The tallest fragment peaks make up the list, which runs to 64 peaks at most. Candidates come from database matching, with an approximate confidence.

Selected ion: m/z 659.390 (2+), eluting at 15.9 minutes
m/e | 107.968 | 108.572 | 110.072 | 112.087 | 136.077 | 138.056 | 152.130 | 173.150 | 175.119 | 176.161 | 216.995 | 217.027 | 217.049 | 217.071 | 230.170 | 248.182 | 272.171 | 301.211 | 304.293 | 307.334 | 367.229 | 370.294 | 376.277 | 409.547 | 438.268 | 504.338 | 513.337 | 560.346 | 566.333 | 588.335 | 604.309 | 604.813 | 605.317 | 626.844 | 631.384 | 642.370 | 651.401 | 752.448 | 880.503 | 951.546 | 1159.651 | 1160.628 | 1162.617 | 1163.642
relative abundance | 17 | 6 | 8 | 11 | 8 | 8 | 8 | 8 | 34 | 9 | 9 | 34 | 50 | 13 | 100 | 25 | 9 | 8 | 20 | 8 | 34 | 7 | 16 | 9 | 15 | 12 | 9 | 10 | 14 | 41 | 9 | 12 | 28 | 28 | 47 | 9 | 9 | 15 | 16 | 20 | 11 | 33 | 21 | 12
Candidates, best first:
1. (+229.16)-HAQTFGAK(+229.16) [firm]
Chemical formula: C54[13C]8H98N14[15N]2O15; Backbone bonds with an ion: 6 of 7; Observed mass: 1316.765 Da; Order not fixed by the main ion series: G6-A7
Peak labels: 230.170 = cleaved tag | 367.229 = b1 | 951.546 = y7 | 376.277 = y1 | 880.503 = y6 | 752.448 = y5 | 438.268 = b2 | 566.333 = b3 | 504.338 = y3 | 651.401 = y4 | 110.072 = imm. H

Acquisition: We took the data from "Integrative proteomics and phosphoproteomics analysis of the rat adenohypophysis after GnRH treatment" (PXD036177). The specimen is from Rattus norvegicus. Conditions of this sample: material: adenohypophysis; multiplexed conditions: negative control and GnRH (gonadorelin) treated. Protease: trypsin. Fragmentation by HCD; spectra measured on Q Exactive HF.